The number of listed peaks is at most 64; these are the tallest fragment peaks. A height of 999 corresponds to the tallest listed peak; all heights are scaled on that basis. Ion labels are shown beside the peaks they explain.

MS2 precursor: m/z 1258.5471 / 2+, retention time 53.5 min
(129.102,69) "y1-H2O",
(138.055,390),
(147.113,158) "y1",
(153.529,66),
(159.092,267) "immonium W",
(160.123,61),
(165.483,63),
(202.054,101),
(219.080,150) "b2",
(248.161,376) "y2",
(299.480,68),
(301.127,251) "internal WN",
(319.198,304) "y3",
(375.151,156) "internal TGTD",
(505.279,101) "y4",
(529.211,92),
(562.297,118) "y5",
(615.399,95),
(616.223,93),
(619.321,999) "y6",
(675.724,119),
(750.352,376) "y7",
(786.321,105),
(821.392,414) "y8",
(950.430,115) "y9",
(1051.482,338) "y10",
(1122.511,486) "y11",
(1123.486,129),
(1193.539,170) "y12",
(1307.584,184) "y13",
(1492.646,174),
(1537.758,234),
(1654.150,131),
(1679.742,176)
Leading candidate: AM(+15.99)TGTDGSTWNANAATEAMGGWATK - 99%
Mods: oxidation on M2 | Monoisotopic mass: 2515.0744 Da | Precursor error: +2.1 ppm | Neutral mass: 2515.080 Da

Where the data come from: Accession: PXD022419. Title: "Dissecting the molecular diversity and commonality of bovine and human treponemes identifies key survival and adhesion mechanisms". Experimental condition: organism: Treponema pedis; material: cell pellet. Proteins were digested with trypsin. Measurements were performed with Q Exactive as the instrument.